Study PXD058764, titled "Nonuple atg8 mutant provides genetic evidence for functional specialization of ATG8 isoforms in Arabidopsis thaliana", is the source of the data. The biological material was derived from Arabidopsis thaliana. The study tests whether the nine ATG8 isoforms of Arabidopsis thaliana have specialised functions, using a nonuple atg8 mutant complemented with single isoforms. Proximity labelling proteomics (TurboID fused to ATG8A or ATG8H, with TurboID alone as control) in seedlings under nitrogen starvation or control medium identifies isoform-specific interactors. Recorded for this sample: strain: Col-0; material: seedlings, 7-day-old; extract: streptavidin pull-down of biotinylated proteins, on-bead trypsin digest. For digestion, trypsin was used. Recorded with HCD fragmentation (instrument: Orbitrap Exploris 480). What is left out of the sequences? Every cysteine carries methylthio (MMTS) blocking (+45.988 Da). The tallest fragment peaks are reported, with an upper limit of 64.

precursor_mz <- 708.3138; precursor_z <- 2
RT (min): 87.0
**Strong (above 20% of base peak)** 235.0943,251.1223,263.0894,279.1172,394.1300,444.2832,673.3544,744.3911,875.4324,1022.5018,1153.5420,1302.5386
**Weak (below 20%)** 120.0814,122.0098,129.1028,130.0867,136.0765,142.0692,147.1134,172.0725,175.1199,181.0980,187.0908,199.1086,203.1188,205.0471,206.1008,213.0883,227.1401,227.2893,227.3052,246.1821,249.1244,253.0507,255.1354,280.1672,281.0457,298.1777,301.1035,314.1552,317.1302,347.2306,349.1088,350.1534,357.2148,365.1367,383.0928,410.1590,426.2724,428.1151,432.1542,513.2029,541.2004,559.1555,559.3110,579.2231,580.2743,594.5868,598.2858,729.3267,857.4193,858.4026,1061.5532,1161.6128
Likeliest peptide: ICMFMANDPTVK (confident)
Calculated mass: 1414.6117 Da
Precursor error: +0.9 ppm
Fragment annotation: {"y4": 444.2832, "b2": 263.0894, "a2": 235.0943, "y8": 875.4324, "y7": 744.3911, "y9": 1022.5018, "internal MF-CO": 251.1223, "y10": 1153.5420, "b3": 394.1300, "y11": 1302.5386, "y6": 673.3544, "internal MF": 279.1172, "imm. F": 120.0814, "internal CM": 281.0457, "internal CMF": 428.1151, "y4-H2O": 426.2724, "y1": 147.1134, "y5": 559.3110, "y2": 246.1821, "internal CM-CO": 253.0507, "internal MAND": 432.1542, "y1-NH3": 130.0867, "y1-H2O": 129.1028, "internal MFM": 410.1590, "a4": 513.2029, "internal PTV-H2O": 280.1672, "internal PT": 199.1086, "b4": 541.2004, "internal PTV": 298.1777, "y3": 347.2306, "internal PT-H2O": 181.0980, "internal DP": 213.0883, "y8-NH3": 858.4026, "internal CMFM": 559.1555, "internal FMA": 350.1534, "internal MAN": 317.1302, "y8-H2O": 857.4193}